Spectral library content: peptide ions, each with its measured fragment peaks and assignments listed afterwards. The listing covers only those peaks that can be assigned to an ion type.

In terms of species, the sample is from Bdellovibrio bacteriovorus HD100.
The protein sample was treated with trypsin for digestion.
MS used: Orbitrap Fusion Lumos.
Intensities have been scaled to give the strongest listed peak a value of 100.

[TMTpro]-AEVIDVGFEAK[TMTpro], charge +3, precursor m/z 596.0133
120.0805 38 imm. F
177.1016 12 internal GF-CO
205.0966 9 internal GF
215.1021 5 internal DV
229.1177 11 internal EV
249.1227 6 internal FE-CO
272.1232 5 internal DVG
277.1179 9 internal FE
305.2134 7 intact tag
317.1971 3 y3-H2O++
328.1850 5 internal VID
334.1387 4 internal GFE
348.2559 2 a1
376.2508 10 b1
451.3190 59 y1
477.2967 2 a2
505.2931 43 b2
522.3561 87 y2
576.3665 6 a3
586.3505 4 b3-H2O
604.3612 87 b3
633.3879 10 y3-H2O
651.3984 41 y3
689.4532 2 a4
717.4451 22 b4
798.4644 9 y4
814.4654 1 b5-H2O
832.4714 100 b5
837.4759 2 y5-H2O
855.4874 17 y5
903.5460 2 a6
931.5402 9 b6
970.5522 1 b7-H2O
988.5604 30 b7
1069.5901 1 y7
Certainty: very strong